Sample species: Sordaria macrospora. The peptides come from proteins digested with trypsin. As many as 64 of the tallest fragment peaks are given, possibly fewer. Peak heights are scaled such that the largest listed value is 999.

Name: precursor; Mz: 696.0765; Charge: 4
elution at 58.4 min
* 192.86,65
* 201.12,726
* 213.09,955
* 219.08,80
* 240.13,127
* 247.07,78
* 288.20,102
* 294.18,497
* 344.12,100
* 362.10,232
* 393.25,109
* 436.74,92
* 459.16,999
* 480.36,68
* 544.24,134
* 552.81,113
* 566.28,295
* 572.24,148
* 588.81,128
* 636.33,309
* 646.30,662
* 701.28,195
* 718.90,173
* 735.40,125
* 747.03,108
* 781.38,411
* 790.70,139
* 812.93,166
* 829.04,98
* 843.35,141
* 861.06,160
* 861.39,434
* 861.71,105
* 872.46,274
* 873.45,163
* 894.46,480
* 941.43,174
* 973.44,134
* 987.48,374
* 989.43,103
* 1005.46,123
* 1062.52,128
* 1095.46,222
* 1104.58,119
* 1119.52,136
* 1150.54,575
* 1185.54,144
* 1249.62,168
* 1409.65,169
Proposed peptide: TVPDMDIEKTNQC(+57.02)VYDHVNEVFK (99%)
Modified residues: carbamidomethylation on C13; Elemental formula: C120H185N31O41S2; Calculated mass: 2780.2786 Da; Bonds covered: 12 of 22; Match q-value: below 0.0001; Source protein: Peptidase M20 dimerisation domain-containing protein (SMACR_06937, A0A8S8ZS56); Position in protein: 400-422; Species: Sordaria macrospora; Precursor neutral mass: 2780.277 Da
Peak labels: [(201.12, "b2"), (294.18, "y2"), (344.12, "int. PDM"), (362.10, "int. DMD"), (393.25, "y3"), (436.74, "y7++"), (459.16, "int. PDMD"), (544.24, "b5"), (572.24, "int. PDMDI"), (636.33, "y5"), (701.28, "int. PDMDIE"), (735.40, "y6"), (861.06, "y21+++"), (861.39, "y21+++ 13C"), (872.46, "y7"), (987.48, "y8"), (1005.46, "y16++"), (1119.52, "y18++"), (1150.54, "y9"), (1249.62, "y10"), (1409.65, "y11")]